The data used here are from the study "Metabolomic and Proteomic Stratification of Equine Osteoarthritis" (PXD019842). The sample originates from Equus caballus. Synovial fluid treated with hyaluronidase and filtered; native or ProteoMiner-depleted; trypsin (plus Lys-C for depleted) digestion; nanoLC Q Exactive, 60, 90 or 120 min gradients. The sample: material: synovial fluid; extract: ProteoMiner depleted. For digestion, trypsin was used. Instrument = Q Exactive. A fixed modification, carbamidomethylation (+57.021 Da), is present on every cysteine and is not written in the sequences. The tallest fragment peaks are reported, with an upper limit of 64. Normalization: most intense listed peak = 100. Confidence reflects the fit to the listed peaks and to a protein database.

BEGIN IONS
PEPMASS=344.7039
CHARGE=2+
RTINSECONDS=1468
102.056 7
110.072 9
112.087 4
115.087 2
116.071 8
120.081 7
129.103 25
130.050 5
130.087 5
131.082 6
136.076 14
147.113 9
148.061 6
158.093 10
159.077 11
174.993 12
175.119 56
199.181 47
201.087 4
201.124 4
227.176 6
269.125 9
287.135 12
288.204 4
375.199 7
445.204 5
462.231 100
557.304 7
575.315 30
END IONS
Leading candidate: IISGGNK [99%]
Error: +2.5 ppm
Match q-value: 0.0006
Precursor neutral mass: 687.393 Da
Order not shown by the fragments: G4-N6
Interpreted peaks: y1+ (147.113) | y4+ (375.199) | y5+ (462.231) | y6+ (575.315) | b2+ (227.176) | y1-H2O+ (129.103) | y1-NH3+ (130.087) | y5-NH3+ (445.204) | y6-H2O+ (557.304) | a2+ (199.181) | IS internal (201.124)